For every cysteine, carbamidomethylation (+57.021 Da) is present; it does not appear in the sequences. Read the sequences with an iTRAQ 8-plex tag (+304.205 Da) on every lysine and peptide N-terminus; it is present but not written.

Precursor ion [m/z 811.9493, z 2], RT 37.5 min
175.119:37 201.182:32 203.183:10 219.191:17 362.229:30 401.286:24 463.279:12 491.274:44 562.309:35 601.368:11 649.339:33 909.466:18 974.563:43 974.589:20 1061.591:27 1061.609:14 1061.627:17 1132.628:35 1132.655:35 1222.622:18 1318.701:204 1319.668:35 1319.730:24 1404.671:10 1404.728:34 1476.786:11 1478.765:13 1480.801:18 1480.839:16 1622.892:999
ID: GEASPYLAELLR [firm, 99%]
Modified residues: only the fixed ones | Chemical formula: C66[13C]7H119N18[15N]O22 | Error: -8.7 ppm | Explained intensity: 73% | Measured neutral mass: 1621.884 Da | Order taken from the database: P5-Y6, A8-E9
Assignments: 175.119 is y1+ | 401.286 is y3+ | 601.368 is y5+ | 974.563 is y8+ | 1061.591 is y9+ | 1132.628 is y10+ | 362.229 is b1+ | 491.274 is b2+ | 562.309 is b3+ | 649.339 is b4+ | 909.466 is b6+ | 1222.622 is b9+ | 463.279 is a2+ | 1622.892 is precursor+

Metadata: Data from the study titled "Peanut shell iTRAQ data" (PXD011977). In terms of species, the sample is from Arachis hypogaea. Conditions of this sample: run type: fraction series; material: shell; extract: high-pH reversed-phase peptide fraction; itraq channels: mixed treatment conditions. The proteins were cleaved with trypsin. The mass spectrometer used for acquisition was TripleTOF 5600.